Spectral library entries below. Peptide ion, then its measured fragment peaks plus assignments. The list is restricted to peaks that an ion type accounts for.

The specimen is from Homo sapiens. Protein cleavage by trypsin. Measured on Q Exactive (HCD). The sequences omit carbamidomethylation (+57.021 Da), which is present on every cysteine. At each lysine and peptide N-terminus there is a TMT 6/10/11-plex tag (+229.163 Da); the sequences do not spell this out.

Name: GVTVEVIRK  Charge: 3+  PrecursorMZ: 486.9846
230.170	999	intact tag
323.234	35	y3^2
372.768	219	y4^2
376.275	612	y1
386.259	131	b2
515.350	153	y2-NH3
537.348	51	y7^2
542.339	60	b8^2
586.376	187	b4
628.427	205	y3-NH3
687.422	53	a5
715.418	508	b5
727.502	170	y4-NH3
814.483	205	b6
Reliability: highly likely